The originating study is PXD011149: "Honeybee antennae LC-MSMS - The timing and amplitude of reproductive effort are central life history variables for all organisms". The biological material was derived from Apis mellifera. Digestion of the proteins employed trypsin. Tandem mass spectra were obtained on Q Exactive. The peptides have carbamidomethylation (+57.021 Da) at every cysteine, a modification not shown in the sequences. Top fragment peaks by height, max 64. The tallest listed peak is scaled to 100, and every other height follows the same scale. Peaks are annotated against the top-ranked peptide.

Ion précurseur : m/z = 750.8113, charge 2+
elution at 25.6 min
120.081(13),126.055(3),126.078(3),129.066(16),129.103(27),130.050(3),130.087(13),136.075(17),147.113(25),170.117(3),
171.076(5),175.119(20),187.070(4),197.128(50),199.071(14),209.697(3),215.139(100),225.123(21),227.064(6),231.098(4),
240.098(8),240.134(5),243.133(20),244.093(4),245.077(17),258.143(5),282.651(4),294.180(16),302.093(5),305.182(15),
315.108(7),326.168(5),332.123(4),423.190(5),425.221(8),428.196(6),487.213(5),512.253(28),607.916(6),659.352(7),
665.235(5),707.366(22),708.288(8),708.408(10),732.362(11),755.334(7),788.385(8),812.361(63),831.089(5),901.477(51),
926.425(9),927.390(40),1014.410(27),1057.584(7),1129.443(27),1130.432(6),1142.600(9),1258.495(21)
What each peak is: 147.11 y1 +K | 294.18 y2 +F | 425.22 y3 +M | 512.25 y4 +S | 755.33 y7 +GGE | 812.36 y8 +G | 927.39 y9 +D | 1014.41 y10 +S | 1129.44 y11 +D | 1258.50 y12 +E | 243.13 b2 +EI | 487.21 b4 +ED | 129.10 y1-18 | 130.09 y1-17 | 225.12 b2-18 | 215.14 a2 | 187.07 int(GE) | 227.06 int(ED-18) | 244.09 int(GGE) | 245.08 int(ED) | 120.08 Imm-F
ID: EIEDSDGGGESMFK
Conf.: 99%
Alternatives: none
Calculated mass: 1499.6086 Da; Precursor mass error: -0.4 ppm; Explained intensity: 57%; Bond coverage: 10 of 13; Source protein: Microtubule-associated protein futsch isoform X1 (LOC409051, A0A7M7L2Y3); Location: 5565-5578; Taxon: Apis mellifera; Order not shown by the fragments: E1-I2, G8-E10